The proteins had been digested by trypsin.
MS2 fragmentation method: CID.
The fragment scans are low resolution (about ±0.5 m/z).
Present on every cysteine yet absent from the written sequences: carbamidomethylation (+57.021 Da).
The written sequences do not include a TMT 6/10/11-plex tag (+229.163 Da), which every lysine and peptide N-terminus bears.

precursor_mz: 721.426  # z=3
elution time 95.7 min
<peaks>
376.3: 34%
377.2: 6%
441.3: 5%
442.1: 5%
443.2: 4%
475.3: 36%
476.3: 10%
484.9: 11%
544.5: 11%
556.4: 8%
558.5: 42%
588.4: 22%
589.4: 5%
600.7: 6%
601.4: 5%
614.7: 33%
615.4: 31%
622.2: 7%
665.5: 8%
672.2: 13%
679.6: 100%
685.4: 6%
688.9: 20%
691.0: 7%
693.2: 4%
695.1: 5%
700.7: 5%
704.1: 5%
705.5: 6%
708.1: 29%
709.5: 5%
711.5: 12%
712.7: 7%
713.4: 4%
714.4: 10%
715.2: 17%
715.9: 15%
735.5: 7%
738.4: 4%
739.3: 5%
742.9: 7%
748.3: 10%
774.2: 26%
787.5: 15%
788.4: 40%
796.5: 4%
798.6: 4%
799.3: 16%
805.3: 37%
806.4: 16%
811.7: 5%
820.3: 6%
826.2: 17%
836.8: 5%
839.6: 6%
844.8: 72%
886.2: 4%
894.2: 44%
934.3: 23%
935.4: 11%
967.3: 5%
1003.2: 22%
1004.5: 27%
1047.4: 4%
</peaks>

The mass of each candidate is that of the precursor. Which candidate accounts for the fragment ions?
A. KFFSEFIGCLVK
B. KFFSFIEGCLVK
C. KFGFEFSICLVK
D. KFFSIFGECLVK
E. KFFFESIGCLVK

B - KFFSFIEGCLVK.

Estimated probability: 0.99
Annotation:
y1+	376.3
y1+ isotope	377.2
b3++	441.3
y2+	475.3
y2+ isotope	476.3
b4++	484.9
b5++	558.5
y3+	588.4
y3+ isotope	589.4
b6++	614.7
b7++	679.6
b8++	708.1
y4+	748.3
y11++ or b9++	788.4
y5+	805.3
y5+ isotope	806.4
b10++	844.8
b11++	894.2